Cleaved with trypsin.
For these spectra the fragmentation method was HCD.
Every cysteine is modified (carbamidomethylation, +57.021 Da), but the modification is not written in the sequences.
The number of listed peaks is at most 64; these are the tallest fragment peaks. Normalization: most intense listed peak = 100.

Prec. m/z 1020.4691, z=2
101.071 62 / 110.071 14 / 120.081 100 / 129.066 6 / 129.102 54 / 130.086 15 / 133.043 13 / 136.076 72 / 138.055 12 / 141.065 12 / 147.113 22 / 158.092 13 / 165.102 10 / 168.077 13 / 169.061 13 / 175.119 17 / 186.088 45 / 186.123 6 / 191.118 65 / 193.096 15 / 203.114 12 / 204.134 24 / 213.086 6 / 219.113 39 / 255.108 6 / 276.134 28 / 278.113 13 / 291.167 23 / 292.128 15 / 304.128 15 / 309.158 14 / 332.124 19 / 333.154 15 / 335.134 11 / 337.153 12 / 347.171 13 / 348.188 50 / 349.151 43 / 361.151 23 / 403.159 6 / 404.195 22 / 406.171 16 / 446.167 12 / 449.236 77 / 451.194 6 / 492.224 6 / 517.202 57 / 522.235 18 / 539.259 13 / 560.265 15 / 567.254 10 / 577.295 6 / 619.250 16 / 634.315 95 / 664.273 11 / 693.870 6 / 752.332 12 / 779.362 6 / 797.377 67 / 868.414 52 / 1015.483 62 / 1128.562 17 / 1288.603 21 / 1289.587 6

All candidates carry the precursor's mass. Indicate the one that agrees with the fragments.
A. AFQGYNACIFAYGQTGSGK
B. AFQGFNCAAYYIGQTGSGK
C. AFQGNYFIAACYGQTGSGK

Best fit: A
Totals of matched b and y ions: 17 for A, 10 for B and 11 for C.

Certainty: 99%
Ion assignments:
* 101.071 = imm(Q)
* 120.081 = imm(F)
* 129.102 = y1-18
* 130.086 = y1-17
* 133.043 = imm(C(cam))
* 136.076 = imm(Y)
* 147.113 = y1
* 158.092 = int. QG-28
* 186.088 = int. QG
* 186.123 = y2-18
* 191.118 = a2
* 204.134 = y2
* 219.113 = b2
* 276.134 = int. FQ
* 278.113 = int. YN
* 291.167 = y3
* 292.128 = int. AYG
* 333.154 = int. FQG
* 335.134 = int. GYN
* 347.171 = b3
* 348.188 = y4
* 349.151 = int. QGY
* 404.195 = b4
* 406.171 = int. GYNA
* 449.236 = y5
* 492.224 = int. ACIF
* 539.259 = a5
* 560.265 = y6-17
* 567.254 = b5
* 577.295 = y6
* 634.315 = y7
* 664.273 = b6-17
* 752.332 = b7
* 779.362 = y8-18
* 797.377 = y8
* 868.414 = y9
* 1015.483 = y10
* 1128.562 = y11
* 1288.603 = y12